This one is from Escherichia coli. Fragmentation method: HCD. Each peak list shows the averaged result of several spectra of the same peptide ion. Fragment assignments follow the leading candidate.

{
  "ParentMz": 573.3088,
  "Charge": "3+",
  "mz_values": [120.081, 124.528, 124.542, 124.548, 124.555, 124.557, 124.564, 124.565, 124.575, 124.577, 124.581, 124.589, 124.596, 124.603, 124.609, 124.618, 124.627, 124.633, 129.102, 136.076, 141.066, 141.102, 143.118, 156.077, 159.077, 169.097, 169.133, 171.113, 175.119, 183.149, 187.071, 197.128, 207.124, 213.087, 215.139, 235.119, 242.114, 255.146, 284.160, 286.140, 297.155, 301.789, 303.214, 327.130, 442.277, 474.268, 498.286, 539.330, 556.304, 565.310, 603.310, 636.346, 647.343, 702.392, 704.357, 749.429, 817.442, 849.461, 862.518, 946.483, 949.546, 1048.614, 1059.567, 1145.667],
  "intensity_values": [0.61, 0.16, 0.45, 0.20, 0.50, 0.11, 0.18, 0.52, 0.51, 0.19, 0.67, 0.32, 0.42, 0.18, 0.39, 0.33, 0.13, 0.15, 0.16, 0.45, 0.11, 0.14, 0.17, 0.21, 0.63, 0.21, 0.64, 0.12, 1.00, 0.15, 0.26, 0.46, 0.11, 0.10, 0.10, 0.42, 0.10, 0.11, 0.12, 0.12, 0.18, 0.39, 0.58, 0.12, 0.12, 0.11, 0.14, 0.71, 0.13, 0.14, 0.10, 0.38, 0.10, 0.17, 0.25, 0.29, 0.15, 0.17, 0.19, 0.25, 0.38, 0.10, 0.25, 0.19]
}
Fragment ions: 175.119 -> y1 +R | 474.268 -> y4 +IAD | 603.310 -> y5 +E | 704.357 -> y6 +T | 817.442 -> y7 +I | 946.483 -> y8 +E | 1059.567 -> y9 +L | 647.343 -> y11++ +PH | 183.149 -> a2
Proposed sequence: LPVDPHLEITEIADR [0.90]
Monoisotopic mass: 1716.9046 Da
Share of listed intensity explained: 13%
Protein match: 3-octaprenyl-4-hydroxybenzoate carboxy-lyase (ubiD, P0AAB4)
Position in protein: 27-41
Stretches of unproven order: L1-D4, P5-H6, I12-D14